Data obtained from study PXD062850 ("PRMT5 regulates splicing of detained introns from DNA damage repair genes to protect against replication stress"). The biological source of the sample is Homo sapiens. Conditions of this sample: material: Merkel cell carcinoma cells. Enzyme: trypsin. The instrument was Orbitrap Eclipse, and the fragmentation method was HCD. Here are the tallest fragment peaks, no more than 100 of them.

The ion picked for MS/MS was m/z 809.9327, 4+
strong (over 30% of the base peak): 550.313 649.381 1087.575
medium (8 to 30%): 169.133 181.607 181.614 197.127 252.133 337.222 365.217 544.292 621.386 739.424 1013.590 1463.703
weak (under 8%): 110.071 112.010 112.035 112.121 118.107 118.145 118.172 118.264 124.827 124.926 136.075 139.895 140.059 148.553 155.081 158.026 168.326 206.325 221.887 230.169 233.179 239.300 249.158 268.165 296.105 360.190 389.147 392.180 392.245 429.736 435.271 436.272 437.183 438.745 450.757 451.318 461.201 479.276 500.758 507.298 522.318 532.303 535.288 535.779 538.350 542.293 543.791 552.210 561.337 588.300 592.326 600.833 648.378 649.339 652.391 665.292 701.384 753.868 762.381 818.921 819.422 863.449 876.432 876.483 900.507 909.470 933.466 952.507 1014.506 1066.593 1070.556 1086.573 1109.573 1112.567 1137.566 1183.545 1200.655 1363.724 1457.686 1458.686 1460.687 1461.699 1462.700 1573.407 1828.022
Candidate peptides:
- (+304.21)-SSAVPPGLPVYLDLC(+57.02)YIPNHSNSK(+304.21) (confidence 99%)
PTMs: a TMTpro tag on the N-terminus, carbamidomethylation on C15 and a TMTpro tag on K24
Calculated mass: 3235.7197 Da
Backbone bonds with an ion: 18 of 23
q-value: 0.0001
Protein: Microtubule-associated protein 1B (MAP1B, P46821)
Species: Homo sapiens
Observed mass: 3235.702 Da
Order taken from the database: P5-G7, P9-V10, Y11-L12, P18-N19
Peak labels: 110.071 = H immonium | 136.075 = Y immonium | 155.081 = internal PG | 169.133 = internal VP-28 | 197.127 = internal VP | 252.133 = internal PPG | 268.165 = internal AVP | 360.190 = internal PVY | 365.217 = internal AVPP | 389.147 = internal DLC(+57.02) | 392.180 = internal YLD | 392.245 = b1 | 429.736 = y5-18(2+) | 437.183 = internal LC(+57.02)Y | 438.745 = y5(2+) | 451.318 = y1 | 479.276 = b2 | 522.318 = a3 | 532.303 = b3-18 | 535.288 = y7-18(2+) | 535.779 = y7-17(2+) | 538.350 = y2 | 544.292 = y7(2+) | 550.313 = b3 | 552.210 = internal DLC(+57.02)Y | 561.337 = internal PPGLPV | 588.300 = internal PVYLD | 592.326 = y8-17(2+) | 600.833 = y8(2+) | 621.386 = a4 | 649.381 = b4 | 652.391 = y3 | 701.384 = internal PVYLDL | 739.424 = y4 | 753.868 = y10-17(2+) | 762.381 = y10(2+) | 818.921 = y11(2+) | 819.422 = y11(2+) isotope | 863.449 = y20(3+) | 876.432 = y12(2+) | 876.483 = y5 | 900.507 = b7 | 1013.590 = b8 | 1014.506 = y14(2+) | 1070.556 = y7-17 | 1087.575 = y7 | 1112.567 = y16(2+) | 1200.655 = y8 | 1363.724 = y9